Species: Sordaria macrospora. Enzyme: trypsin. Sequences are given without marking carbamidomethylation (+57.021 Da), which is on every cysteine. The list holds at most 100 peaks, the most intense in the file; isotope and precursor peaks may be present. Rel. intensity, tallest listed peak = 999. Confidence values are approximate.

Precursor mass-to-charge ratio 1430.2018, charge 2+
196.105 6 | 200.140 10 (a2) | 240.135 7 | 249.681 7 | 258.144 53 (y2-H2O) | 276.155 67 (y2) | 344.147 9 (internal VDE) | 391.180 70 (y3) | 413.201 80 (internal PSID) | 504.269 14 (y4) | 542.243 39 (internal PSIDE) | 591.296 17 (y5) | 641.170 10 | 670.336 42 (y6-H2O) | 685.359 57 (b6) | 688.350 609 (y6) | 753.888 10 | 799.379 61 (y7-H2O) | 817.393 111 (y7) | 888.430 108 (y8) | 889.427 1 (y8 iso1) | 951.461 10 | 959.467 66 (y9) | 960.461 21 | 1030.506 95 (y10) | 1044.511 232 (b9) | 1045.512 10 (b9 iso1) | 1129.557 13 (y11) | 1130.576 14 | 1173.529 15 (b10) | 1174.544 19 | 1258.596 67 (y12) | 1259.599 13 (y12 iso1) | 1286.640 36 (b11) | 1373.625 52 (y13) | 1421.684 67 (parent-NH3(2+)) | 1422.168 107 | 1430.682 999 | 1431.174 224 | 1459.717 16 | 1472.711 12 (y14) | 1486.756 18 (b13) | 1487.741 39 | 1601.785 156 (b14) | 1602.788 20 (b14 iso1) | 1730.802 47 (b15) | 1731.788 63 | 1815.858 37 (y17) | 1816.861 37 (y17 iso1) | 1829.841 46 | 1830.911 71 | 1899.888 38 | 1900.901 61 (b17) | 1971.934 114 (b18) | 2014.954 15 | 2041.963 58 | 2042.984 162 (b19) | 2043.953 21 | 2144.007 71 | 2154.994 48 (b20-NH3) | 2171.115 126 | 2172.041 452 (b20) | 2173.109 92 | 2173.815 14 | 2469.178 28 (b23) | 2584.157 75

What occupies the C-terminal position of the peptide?
Lysine, written K.

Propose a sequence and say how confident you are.
NIETARPFDELTVDEVAAAEPSIDEK (confidence 0.99)

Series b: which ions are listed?
b6, b9, b10, b11, b13, b14, b15, b17, b18, b19, b20 and b23.

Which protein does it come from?
ATP synthase subunit d, mitochondrial (SMACR_01321, A0A8S8ZZT6), residues 123 to 148.